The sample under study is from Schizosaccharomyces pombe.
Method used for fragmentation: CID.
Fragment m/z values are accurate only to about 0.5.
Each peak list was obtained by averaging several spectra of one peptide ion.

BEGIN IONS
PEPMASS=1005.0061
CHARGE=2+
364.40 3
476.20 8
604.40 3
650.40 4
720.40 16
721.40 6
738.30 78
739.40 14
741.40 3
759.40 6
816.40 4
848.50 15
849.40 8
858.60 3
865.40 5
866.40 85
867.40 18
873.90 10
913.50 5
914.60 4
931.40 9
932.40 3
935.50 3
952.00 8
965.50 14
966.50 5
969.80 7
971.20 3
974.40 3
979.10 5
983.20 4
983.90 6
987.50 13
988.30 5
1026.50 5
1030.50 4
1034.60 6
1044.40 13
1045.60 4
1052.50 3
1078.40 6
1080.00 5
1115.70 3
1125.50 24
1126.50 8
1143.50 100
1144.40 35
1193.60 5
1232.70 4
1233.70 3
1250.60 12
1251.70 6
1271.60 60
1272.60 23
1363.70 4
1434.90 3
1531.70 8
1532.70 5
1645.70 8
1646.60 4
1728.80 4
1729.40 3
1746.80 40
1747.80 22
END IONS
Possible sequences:
#1 LAC[+57.0215]TEALGDLVKPYNTPF: near certain
Formula: C91H141N21O28S
Bond coverage: 10 of 17
Protein match: Probable clathrin heavy chain (chc1, Q10161)
Organism: Schizosaccharomyces pombe
Residues the ladder does not order: L1-A6, P13-Y14, P17-F18
Labelled peaks:
- 720.40: y6-H2O
- 721.40: y6-H2O isotope
- 738.30: y6
- 739.40: y6 isotope
- 741.40: b7-H2O
- 759.40: b7
- 816.40: b8
- 848.50: y7-H2O
- 866.40: y7
- 867.40: y7 isotope
- 873.90: b16++
- 931.40: b9
- 932.40: b9 isotope
- 965.50: y8
- 966.50: y8 isotope
- 1026.50: b10-H2O
- 1044.40: b10
- 1045.60: b10 isotope
- 1078.40: y9
- 1125.50: b11-H2O
- 1143.50: b11
- 1144.40: b11 isotope
- 1193.60: y10
- 1232.70: y11-H2O
- 1233.70: y11-H2O isotope
- 1250.60: y11
- 1251.70: y11 isotope
- 1271.60: b12
- 1272.60: b12 isotope
- 1363.70: y12
- 1531.70: b14
- 1532.70: b14 isotope
- 1645.70: b15
- 1646.60: b15 isotope
- 1728.80: b16-H2O
- 1746.80: b16
- 1747.80: b16 isotope